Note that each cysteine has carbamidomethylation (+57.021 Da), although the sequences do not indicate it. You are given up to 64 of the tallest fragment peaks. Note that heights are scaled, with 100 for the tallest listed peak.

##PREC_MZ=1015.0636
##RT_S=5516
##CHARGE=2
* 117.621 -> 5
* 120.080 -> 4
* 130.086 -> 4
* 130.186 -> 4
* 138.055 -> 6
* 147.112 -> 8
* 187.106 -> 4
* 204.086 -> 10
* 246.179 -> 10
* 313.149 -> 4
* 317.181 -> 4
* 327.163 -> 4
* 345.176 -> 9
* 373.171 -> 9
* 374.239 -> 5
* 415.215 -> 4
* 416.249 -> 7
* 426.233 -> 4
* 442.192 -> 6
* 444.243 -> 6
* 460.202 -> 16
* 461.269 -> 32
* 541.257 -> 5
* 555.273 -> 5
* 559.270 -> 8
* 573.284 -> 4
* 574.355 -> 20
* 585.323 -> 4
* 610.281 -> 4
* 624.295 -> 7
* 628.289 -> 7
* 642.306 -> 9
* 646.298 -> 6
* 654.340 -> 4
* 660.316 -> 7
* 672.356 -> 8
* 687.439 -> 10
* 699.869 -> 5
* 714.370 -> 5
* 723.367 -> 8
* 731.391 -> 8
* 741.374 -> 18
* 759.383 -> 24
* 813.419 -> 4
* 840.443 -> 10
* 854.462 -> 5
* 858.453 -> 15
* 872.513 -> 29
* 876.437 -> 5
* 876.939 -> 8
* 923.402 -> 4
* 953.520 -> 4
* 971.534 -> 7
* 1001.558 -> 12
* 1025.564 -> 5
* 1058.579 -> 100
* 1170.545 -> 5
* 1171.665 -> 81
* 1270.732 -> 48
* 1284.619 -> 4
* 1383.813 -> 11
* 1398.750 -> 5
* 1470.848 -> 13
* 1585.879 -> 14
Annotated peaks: 130.09: y1-NH3 | 147.11: y1 | 187.11: b2 | 246.18: y2 | 313.15: b4-H2O | 345.18: int SSGL | 373.17: int SGLD | 374.24: y3 | 415.22: int DSLV | 416.25: a5 | 426.23: b5-H2O | 444.24: b5 | 461.27: y4 | 541.26: b6-H2O | 559.27: b6 | 574.36: y5 | 628.29: b7-H2O | 646.30: b7 | 687.44: y6 | 731.39: a8 | 741.37: b8-H2O | 759.38: b8 | 840.44: b9-H2O | 858.45: b9 | 872.51: y8 | 953.52: b10-H2O | 971.53: b10 | 1001.56: y9 | 1058.58: y10 | 1171.67: y11 | 1270.73: y12 | 1383.81: y13 | 1470.85: y14 | 1585.88: y15
Suggested sequence: VSSGLDSLVLGEGQILSQVK - secure, 99%
Modified residues: none
Source protein: Glutamyl-tRNA reductase (AXG93_2145s1320, A0A176VZK7)
Protein positions: 210-229
Protein's organism: Marchantia polymorpha
Precursor neutral mass: 2028.113 Da
Order not fixed by the main ion series: V1-S2, S3-L5, G13-Q14

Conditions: The sample was sourced from Marchantia polymorpha. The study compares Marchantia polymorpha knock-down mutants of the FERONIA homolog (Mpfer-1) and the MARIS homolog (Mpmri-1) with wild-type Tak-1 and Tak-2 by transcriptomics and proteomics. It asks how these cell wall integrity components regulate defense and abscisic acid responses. Sample conditions: run type: fraction series; material: thallus with rhizoids; pooled conditions: Tak-1, Tak-2, Mpfer-1, Mpmri-1; extract: strong cation exchange fractionation; fraction: SCX fraction 7. The digesting enzyme was trypsin. The peptide ions were fragmented by HCD; the mass spectrometer was Q Exactive Plus.